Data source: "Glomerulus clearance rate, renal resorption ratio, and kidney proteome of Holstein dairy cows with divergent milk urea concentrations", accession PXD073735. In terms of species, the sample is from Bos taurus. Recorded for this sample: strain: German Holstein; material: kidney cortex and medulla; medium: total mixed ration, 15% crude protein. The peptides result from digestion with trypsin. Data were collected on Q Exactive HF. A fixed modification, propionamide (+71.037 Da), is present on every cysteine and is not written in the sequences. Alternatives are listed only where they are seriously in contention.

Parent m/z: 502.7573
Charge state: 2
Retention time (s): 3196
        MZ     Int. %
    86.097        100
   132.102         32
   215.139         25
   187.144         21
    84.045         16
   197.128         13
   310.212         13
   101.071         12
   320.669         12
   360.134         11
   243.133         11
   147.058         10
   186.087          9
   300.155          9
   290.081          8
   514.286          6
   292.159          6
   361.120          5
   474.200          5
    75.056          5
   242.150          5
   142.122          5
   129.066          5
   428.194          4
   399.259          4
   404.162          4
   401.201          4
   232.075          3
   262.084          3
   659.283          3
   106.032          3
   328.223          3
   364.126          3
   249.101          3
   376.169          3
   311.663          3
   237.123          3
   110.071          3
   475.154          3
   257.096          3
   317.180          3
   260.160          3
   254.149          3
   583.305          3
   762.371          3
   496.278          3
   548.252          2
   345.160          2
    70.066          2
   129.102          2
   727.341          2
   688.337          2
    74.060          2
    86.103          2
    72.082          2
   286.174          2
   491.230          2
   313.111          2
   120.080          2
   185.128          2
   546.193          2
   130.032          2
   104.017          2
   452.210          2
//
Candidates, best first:
  ITIADCGQI (99%)
Elemental formula: C42H73N11O15S
Error: -0.8 ppm
Neutral mass: 1003.500 Da
Residues whose order the peaks leave open: I1-T2
Peak labels:
ion	m/z
y1 +I	132.10
y2 +Q	260.16
y3 +G	317.18
y4 +C	491.23
b2 +IT	215.14
b3 +I	328.22
b4 +A	399.26
b5 +D	514.29
b6 +C	688.34
y2-H2O	242.15
y2-NH3	243.13
y3-NH3	300.16
y4-NH3	474.20
y6-H2O	659.28
b2-H2O	197.13
b3-H2O	310.21
b5-H2O	496.28
b7-H2O	727.34
a2	187.14
int(IA)	185.13
int(GQ)	186.09
int(CG)	232.08
int(DC-CO)	262.08
int(TIA)	286.17
int(DC)	290.08
int(CGQ)	360.13
int(ADC)	361.12
int(TIAD)	401.20
imm(T)	74.06
imm(Q-NH3)	84.05
imm(L/I)	86.10
imm(Q)	101.07